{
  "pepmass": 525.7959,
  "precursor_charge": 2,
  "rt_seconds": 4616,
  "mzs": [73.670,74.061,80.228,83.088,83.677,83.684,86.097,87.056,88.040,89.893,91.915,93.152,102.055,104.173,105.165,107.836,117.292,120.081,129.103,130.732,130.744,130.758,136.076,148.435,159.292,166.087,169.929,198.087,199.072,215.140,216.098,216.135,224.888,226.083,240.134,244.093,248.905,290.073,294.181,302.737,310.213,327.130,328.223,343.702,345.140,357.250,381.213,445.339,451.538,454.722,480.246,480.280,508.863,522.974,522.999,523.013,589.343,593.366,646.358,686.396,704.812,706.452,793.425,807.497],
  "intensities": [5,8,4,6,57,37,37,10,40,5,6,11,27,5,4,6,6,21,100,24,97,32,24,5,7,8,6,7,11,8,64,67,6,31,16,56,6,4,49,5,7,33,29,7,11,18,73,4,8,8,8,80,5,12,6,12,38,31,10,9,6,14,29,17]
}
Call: NETLIVSKF
Reliability: 0.99
Mods: none
Molecular formula: C48H79N11O15
Share of listed intensity explained: 43%
Bond coverage: 7 of 8
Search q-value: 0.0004
Taxon: Homo sapiens
Measured neutral mass: 1049.577 Da
Residues the ladder does not order: N1-E2
Assigned peaks: immonium T = 74.061, immonium L/I = 86.097, a1 = 87.056, immonium E = 102.055, immonium F = 120.081, y1 = 166.087, a2 = 216.098, b2-H2O = 226.083, b2 = 244.093, y2 = 294.181, int(TLI-H2O) = 310.213, b3-H2O = 327.130, int(TLI) = 328.223, b3 = 345.140, y3 = 381.213, y4 = 480.280, y5 = 593.366, y6 = 706.452, y7 = 807.497

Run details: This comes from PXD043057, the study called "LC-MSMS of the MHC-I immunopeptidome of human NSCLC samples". Origin (species): Homo sapiens. Experimental condition: material: lung tumor tissue; clinical group: non-small cell lung carcinoma; extract: MHC class I immunoprecipitation (W6/32), eluted peptides. Enzyme field: none; sample not digested. The experiment used orbitrap as its mass spectrometer.